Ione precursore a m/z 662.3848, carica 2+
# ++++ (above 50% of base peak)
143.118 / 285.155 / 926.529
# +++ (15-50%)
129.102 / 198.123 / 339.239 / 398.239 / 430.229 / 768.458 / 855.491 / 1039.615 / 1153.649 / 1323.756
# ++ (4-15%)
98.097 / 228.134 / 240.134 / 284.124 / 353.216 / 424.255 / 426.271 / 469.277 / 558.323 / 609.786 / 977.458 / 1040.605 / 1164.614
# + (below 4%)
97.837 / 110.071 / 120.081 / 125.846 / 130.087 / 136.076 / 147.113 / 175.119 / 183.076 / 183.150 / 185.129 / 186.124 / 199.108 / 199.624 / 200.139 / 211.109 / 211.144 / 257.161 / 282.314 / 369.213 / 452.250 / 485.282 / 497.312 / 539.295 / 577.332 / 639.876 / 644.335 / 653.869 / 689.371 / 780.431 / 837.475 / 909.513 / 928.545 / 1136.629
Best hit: [+57.0215]-INLASPLKPGEK (0.75)
Neutral mass: 1322.755 Da
Matched peaks: y1 147.113, y4 430.229, y5 558.323, y7 768.458, y8 855.491, y9 926.529, y10 1039.615, y11 1153.649, y11++ 577.332, b2 285.155, b3 398.239, b4 469.277, y1-H2O 129.102, y1-NH3 130.087, y8-H2O 837.475, y11-NH3 1136.629, b4-NH3 452.250, a1 143.118, a2 257.161, parent-NH3++ 653.869, parent 1323.756, int(PL-CO) 183.150, int(LA) 185.129, int(NL-CO) 200.139, int(PL) 211.144, int(NL) 228.134, int(PGE) 284.124, int(PLK) 339.239, int(LASP) 369.213, int(SPLK) 426.271

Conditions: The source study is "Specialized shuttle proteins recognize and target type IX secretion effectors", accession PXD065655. In terms of species, the sample is from Flavobacterium johnsoniae. Experimental condition: strain: CJ1827 (streptomycin-resistant derivative of ATCC 17061); material: cell lysate; medium: Casitone Yeast Extract (CYE); extract: anti-GFP co-immunoprecipitation after DSSO cross-linking. The protease used was trypsin. The mass spectrometer used for acquisition was Q Exactive Plus. The peak lists were processed by MaxQuant, which moves fragments of known charge to their 1+ m/z.